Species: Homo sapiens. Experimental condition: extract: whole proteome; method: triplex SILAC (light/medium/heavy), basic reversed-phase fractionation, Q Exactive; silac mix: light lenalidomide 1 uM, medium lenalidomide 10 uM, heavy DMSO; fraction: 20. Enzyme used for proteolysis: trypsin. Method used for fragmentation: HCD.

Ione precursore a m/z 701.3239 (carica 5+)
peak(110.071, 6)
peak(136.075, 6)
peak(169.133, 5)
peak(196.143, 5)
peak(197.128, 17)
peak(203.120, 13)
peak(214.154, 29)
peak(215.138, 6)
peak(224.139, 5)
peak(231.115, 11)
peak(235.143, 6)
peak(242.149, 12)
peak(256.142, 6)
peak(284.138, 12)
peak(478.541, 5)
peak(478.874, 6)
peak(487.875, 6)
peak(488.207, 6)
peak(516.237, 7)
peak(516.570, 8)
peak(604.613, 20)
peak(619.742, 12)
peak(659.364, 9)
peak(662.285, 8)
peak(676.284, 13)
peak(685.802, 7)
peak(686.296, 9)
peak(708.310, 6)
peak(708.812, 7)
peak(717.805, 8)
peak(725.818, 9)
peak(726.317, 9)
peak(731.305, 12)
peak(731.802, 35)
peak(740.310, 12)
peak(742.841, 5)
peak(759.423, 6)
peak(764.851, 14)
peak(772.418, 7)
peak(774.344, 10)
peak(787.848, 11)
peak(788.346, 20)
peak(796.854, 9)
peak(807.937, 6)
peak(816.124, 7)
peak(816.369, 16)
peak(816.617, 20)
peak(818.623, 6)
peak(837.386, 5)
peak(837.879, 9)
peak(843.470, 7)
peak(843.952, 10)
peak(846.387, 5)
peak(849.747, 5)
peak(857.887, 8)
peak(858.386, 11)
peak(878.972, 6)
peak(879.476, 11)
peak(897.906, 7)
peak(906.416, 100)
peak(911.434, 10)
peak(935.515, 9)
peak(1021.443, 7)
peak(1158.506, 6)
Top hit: QLPC[+57.0215]NHLFHDGC[+57.0215]IVPWLEQHDSC[+57.0215]PVC[+57.0215]RK (90%)
Mods: carbamidomethylation on C4, carbamidomethylation on C12, carbamidomethylation on C23 and carbamidomethylation on C26 | Precursor error: -3.4 ppm | Explained intensity: 57% | Bonds covered: 11 of 27 | Protein match: E3 ubiquitin-protein ligase RNF126 (RNF126, Q9BV68) | Protein's organism: Homo sapiens | Order not fixed by the main ion series: Q1-L2, P3-C12, E18-Q19, S22-C23, P24-K28
Fragment annotation:
ion	m/z
H immonium	110.071
int. VP-CO	169.133
int. VP	197.128
a2	214.154
b2-H2O	224.139
b2	242.149
int. PW-CO	256.142
int. PW	284.138
y14+++	604.613
y5	659.364
y11++	708.310
y11++ 13C	708.812
b12-H2O++	731.305
b12-NH3++	731.802
b12++	740.310
y12++	764.851
b13-H2O++	787.848
b13-NH3++	788.346
b13++	796.854
b14-H2O++	837.386
b14-NH3++	837.879
b14++	846.387
y13++	857.887
y13++ 13C	858.386
y14-NH3++	897.906
y7	906.416
y8	1021.443
y9	1158.506